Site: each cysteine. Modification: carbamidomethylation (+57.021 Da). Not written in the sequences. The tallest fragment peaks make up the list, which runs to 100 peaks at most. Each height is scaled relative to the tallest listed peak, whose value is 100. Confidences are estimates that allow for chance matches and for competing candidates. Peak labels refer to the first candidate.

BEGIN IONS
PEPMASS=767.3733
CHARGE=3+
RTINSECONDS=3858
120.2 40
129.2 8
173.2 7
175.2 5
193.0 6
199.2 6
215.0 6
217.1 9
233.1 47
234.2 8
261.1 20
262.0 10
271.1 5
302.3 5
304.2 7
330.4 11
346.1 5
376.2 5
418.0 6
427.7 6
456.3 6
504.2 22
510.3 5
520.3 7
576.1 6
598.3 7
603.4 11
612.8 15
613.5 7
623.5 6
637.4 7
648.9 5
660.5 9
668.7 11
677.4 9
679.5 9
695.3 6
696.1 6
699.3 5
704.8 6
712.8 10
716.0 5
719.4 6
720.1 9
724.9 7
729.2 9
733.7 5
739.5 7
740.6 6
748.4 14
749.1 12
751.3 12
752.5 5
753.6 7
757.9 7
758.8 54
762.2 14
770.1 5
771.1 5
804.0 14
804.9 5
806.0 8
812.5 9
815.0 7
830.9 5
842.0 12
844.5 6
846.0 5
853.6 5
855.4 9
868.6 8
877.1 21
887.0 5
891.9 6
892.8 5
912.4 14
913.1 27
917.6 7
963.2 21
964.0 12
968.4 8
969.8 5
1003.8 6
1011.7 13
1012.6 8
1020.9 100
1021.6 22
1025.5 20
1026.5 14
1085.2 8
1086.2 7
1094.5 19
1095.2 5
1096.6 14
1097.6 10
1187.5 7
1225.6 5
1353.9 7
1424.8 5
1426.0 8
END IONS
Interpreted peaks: y1 (175.2), y2 (304.2), y4 (504.2), y5 (603.4), y5++ (302.3), y7 (853.6), y8 (968.4), y9 (1025.5), y10 (1096.6), y11++ (612.8), y13 (1424.8), y13++ (712.8), y15++ (812.5), y16++ (877.1), y17++ (912.4), y18++ (963.2), y19++ (1020.9), y20++ (1094.5), b2 (261.1), b3 (376.2), y19-H2O++ (1011.7), y20-H2O++ (1085.2), b15-H2O++ (758.8), a2 (233.1), y12++ or b6 (677.4), y14++ or y6-H2O (748.4), imm(F) (120.2), y9 13C (1026.5), y10 13C (1097.6)
Possible identities:
- LFDTAEQAAEKAGDSYVTVER - 0.99
Elemental formula: C99H154N26O37
Theoretical neutral mass: 2299.0968 Da
Mass error: +0.5 ppm
Observed mass: 2299.098 Da

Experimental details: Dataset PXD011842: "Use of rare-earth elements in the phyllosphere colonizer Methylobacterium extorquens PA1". The sample analysed here came from Methylorubrum extorquens PA1. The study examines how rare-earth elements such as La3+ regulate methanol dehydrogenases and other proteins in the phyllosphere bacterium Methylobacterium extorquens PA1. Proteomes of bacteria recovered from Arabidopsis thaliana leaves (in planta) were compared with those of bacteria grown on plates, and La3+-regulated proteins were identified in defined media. The sample: strain: PA1; material: bacterial cells; setting: in planta (Arabidopsis thaliana phyllosphere). The digest was prepared with trypsin. MS instrument: Orbitrap Fusion | fragmentation: HCD. Fragment m/z values are accurate only to about 0.5.